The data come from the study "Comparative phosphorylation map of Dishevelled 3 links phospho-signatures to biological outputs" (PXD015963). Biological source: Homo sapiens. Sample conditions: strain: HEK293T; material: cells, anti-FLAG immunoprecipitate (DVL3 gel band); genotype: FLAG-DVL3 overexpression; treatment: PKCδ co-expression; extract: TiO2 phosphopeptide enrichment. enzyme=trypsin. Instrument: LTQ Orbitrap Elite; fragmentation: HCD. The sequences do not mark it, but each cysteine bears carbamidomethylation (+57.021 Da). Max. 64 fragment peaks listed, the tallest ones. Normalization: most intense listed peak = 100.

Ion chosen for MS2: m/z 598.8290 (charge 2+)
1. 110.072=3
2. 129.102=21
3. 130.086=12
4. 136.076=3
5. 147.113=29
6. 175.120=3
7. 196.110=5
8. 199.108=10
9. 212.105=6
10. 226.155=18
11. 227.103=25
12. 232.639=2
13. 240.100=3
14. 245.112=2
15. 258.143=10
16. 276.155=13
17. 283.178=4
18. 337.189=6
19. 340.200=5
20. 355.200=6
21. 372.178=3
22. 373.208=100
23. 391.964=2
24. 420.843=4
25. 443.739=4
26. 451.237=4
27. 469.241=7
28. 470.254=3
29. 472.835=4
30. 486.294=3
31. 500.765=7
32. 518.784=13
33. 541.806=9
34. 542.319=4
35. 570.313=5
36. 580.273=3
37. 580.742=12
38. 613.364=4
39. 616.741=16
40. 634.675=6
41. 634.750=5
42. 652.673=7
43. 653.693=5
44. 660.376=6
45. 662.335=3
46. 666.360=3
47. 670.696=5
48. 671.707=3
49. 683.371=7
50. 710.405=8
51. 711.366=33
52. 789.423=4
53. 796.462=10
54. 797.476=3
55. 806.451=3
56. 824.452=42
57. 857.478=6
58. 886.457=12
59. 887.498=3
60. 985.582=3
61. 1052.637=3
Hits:
1. GGPKEELIPEK [99%]
Modifications: none
Formula: C53H89N13O18
Calculated mass: 1195.6449 Da
Mass error: -1.2 ppm
Matched intensity: 69%
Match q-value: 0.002
From protein: N-alpha-acetyltransferase 15, NatA auxiliary subunit (NAA15, Q9BXJ9)
Organism: Homo sapiens
Marked peaks: 147.113 = y1, 276.155 = y2, 373.208 = y3, 486.294 = y4, 857.478 = y7, 541.806 = y9^2, 570.313 = y10^2, 212.105 = b3, 340.200 = b4, 469.241 = b5, 711.366 = b7, 824.452 = b8, 129.102 = y1-H2O, 130.086 = y1-NH3, 258.143 = y2-H2O, 355.200 = y3-H2O, 710.405 = y6-H2O, 451.237 = b5-H2O, 580.273 = b6-H2O, 806.451 = b8-H2O, 683.371 = a7, 199.108 = internal-PE-CO, 226.155 = internal-PK, 227.103 = internal-PE, 283.178 = internal-GPK, 372.178 = internal-EEL